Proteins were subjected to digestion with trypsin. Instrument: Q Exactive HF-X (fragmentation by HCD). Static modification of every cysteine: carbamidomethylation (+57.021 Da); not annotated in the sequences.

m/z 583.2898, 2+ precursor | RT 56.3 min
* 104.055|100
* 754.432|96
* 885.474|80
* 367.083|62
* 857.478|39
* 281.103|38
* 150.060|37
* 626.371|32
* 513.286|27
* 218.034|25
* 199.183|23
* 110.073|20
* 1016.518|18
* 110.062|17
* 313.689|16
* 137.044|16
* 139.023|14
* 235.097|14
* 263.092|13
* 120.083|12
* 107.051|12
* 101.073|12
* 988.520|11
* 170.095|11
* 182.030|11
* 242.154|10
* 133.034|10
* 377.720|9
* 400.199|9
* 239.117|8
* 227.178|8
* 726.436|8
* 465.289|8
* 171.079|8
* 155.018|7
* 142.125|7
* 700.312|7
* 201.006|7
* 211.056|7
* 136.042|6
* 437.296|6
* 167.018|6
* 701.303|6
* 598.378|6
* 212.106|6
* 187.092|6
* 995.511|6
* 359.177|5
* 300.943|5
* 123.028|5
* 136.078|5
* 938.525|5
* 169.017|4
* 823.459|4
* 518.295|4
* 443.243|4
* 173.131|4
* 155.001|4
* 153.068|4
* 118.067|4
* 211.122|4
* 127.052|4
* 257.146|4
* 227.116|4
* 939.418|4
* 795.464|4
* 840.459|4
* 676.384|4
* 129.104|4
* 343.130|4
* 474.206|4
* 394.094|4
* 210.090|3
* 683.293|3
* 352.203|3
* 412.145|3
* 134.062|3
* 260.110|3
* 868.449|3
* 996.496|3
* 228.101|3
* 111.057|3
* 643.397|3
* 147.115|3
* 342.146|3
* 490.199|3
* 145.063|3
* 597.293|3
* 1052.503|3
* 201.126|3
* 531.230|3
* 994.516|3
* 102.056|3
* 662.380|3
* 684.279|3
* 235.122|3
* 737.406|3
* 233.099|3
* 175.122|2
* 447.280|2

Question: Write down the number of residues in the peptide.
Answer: The peptide has 9 residues.

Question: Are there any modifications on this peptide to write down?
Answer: No reportable modification.

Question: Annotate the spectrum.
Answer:
150.060	y1 +M
281.103	y2 +M
412.145	y3 +M
400.199	b3 +RNE
513.286	b4 +I
257.146	b4^2
626.371	b5 +L
313.689	b5^2
754.432	b6 +Q
377.720	b6^2
885.474	b7 +M
443.243	b7^2
1016.518	b8 +M
263.092	y2-18
737.406	b6-17
868.449	b7-17
598.378	a5
726.436	a6
857.478	a7
988.520	a8
199.183	int(IL-28)
227.178	int(IL)
242.154	int(LQ)
260.110	int(QM)
101.073	imm Q
102.056	imm E
104.055	imm M

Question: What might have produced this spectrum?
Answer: RNEILQMMM (prob. 99%)

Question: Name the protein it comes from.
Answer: Fe-S cluster assembly ATPase SufC (sufC, A0AB35G1G2, Leuconostoc gelidum), residues 153 to 161 (shared; other genes: 3).

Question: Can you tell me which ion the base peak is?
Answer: That peak, m/z 104.055, is imm M: the immonium ion of methionine.

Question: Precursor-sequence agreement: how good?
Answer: The theoretical m/z is 583.2800, which gives an error of +16.9 ppm.